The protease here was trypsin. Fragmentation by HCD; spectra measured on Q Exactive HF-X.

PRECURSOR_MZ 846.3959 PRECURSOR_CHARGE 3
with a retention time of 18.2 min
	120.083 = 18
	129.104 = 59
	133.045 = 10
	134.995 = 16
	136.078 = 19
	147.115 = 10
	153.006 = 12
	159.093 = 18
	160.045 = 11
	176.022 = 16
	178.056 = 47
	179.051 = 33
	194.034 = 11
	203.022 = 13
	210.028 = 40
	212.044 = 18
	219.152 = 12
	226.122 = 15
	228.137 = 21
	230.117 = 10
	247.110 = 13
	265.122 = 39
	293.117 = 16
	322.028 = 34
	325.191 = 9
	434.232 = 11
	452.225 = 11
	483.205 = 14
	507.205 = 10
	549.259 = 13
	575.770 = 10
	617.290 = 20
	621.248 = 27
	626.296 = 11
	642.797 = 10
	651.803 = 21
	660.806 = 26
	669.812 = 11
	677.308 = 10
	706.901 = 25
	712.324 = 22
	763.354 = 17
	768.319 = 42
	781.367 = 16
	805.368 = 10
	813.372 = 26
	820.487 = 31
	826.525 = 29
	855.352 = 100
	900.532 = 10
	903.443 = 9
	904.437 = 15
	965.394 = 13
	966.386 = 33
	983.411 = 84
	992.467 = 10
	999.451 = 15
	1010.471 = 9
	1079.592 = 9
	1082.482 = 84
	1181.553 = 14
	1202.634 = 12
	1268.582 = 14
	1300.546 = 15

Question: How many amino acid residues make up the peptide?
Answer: Length: 22 residues.

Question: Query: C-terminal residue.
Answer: C, that is, cysteine.

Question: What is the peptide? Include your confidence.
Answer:
* EYTC[Carbamidomethyl]KVTQGTTSVVQSFNRGDC[Carbamidomethyl]: 0.90

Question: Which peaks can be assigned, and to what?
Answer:
- y7, 855.352
- y9, 1082.482
- y8, 983.411
- y6, 768.319
- a2, 265.122
- y1, 179.051
- y8-NH3, 966.386
- y5, 621.248
- internal VQ, 228.137
- imm(Y), 136.078
- imm(F), 120.083
- b6-H2O, 763.354
- b6, 781.367
- b2, 293.117
- y10, 1181.553
- y11, 1268.582
- y8-H2O++, 483.205
- y8-H2O, 965.394
- b12-H2O++, 669.812
- b11-H2O++, 626.296
- b8-H2O, 992.467
- y4, 507.205
- b10-H2O++, 575.770
- imm(C(cam)), 133.045
- internal TQ, 230.117
- b8, 1010.471
Likely co-fragmented peptide: VFKQYANDNGVDGEWTYDDATK [z=3] - y1 147.115, y4 434.232, y5 549.259, y6 712.324, y7 813.372, y8 999.451, y11 1300.546